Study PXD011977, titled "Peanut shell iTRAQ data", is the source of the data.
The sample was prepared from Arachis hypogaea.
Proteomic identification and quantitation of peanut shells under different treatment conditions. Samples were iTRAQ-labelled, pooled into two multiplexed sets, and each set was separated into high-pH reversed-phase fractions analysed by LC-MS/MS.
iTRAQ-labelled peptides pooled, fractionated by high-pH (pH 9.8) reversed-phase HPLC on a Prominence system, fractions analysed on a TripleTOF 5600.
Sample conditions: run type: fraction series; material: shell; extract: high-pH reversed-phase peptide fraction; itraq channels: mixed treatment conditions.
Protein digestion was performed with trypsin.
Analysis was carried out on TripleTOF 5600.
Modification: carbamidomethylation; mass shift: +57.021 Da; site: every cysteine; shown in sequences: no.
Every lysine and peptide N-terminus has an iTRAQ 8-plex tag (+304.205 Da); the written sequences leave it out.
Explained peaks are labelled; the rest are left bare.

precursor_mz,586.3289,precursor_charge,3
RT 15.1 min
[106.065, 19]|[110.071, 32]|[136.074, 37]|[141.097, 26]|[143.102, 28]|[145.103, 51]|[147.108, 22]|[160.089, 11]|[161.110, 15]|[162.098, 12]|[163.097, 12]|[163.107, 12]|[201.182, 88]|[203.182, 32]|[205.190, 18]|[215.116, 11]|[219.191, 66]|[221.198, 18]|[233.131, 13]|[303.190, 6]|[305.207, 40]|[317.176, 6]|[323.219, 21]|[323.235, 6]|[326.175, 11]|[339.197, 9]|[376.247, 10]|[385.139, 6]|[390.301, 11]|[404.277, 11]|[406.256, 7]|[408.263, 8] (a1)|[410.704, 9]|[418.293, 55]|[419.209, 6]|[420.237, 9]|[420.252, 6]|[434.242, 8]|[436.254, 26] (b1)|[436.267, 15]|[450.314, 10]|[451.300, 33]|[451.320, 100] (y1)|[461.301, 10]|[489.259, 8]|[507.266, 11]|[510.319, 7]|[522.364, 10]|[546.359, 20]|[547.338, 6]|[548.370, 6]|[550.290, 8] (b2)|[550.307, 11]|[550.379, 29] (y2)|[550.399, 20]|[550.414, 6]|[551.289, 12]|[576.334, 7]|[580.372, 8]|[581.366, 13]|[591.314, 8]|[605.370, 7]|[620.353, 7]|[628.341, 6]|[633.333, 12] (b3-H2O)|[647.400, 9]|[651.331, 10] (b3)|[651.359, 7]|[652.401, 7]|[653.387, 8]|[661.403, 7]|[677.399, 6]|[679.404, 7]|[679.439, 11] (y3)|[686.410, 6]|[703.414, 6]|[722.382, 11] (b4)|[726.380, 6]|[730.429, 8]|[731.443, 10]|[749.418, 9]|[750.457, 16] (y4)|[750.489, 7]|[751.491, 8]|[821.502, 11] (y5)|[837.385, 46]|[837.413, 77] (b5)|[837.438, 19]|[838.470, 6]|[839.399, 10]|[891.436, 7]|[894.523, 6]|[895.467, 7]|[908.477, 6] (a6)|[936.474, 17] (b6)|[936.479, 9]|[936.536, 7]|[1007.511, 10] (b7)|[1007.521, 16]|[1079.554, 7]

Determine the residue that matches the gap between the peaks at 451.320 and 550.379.
Observed 99.059, residue mass 99.068, matched to valine (V).

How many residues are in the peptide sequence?
11 residues in total.

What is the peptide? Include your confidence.
MNTADVAAEVK 0.99

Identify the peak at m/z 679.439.
At m/z 679.439 the ion is y3, which denotes the last 3 residues (EVK), charge 1+.